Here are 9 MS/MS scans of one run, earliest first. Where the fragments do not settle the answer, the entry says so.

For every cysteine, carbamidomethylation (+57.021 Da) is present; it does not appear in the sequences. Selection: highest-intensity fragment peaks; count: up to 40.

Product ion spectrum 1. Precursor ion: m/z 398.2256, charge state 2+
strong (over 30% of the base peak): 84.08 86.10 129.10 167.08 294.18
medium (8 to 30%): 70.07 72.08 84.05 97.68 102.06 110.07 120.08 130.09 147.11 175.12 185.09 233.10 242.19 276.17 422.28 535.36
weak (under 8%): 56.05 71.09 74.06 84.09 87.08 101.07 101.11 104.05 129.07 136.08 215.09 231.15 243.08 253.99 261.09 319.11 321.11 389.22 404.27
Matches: unassigned

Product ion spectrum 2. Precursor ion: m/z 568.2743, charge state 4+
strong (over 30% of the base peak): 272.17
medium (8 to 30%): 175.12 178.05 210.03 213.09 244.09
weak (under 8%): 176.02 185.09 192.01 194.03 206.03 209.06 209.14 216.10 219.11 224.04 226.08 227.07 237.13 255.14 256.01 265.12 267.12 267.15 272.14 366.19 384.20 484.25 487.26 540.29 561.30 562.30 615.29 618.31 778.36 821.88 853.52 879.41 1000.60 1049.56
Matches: unidentified

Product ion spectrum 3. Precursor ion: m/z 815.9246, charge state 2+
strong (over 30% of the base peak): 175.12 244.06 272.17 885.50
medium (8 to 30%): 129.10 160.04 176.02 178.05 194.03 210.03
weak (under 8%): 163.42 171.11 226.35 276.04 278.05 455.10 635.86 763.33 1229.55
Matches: unknown

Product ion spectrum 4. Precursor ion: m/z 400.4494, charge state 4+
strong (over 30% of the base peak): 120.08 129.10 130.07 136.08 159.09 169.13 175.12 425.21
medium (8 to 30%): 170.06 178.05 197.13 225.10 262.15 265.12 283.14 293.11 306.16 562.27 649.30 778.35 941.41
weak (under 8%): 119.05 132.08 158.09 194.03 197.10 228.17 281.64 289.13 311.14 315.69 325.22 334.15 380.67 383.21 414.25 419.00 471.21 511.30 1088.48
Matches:
1. PVKWFYESHYSR	0.90
Chemical formula: C77H103N19O19
Mass error: +0.5 ppm
Order taken from the database: P1-V2
Explained peaks:
120.08	imm F
136.08	imm Y
158.09	y1-NH3
159.09	imm W
169.13	a2
175.12	y1
197.10	int(SH-CO)
197.13	b2
225.10	int(SH)
228.17	int(VK)
262.15	y2
265.12	int(YE-CO)
281.64	y4++
283.14	int(FY-CO)
293.11	int(YE)
306.16	int(WF-CO)
311.14	int(FY)
325.22	b3
334.15	int(WF)
380.67	y6-H2O++
414.25	int(VKW)
425.21	y3
471.21	y7++
511.30	b4
562.27	y4
649.30	y5
778.35	y6
941.41	y7
1088.48	y8

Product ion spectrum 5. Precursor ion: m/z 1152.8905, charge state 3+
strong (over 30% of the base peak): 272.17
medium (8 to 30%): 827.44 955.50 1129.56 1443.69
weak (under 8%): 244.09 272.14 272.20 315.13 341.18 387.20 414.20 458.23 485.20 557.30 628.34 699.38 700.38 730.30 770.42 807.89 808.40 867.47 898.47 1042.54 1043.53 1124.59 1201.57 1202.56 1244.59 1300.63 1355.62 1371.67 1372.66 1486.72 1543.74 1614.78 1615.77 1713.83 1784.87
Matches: unassigned

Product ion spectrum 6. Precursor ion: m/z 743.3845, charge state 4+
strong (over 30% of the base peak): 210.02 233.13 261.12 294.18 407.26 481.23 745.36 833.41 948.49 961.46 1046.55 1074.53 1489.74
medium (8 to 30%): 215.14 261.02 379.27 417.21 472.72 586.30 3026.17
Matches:
1. EGRPHGAQQLPPVIPPSSMEEAMKNLR at M+1	0.35
Explained peaks:
294.18	int(PPV)
407.26	int(LPPV)
417.21	b8++
472.72	b9-NH3++
481.23	b9++
586.30	b11++
745.36	y13++
833.41	b8
948.49	y17++
961.46	b9
1046.55	a10
1074.53	b10
1489.74	y13

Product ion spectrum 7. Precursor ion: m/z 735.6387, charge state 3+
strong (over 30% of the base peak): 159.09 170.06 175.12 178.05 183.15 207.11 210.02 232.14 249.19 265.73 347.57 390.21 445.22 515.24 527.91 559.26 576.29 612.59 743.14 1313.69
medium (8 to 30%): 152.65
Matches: not identified

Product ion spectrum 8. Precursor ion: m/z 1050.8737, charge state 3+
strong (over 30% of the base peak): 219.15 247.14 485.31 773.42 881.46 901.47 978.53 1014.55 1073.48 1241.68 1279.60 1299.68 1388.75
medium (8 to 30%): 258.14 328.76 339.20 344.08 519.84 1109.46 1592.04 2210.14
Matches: unidentified

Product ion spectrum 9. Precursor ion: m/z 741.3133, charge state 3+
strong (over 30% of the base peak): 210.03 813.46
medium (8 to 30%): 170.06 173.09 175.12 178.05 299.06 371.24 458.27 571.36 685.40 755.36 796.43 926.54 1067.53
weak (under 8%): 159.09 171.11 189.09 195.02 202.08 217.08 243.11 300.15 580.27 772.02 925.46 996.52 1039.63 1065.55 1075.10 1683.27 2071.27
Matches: no peptide assigned

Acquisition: Species listed for the study: Leishmania tarentolae and Trypanosoma cruzi cruzi. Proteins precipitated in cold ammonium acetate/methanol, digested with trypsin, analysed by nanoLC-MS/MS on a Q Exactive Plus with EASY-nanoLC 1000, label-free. Enzyme: trypsin. Tandem mass spectra were obtained by HCD.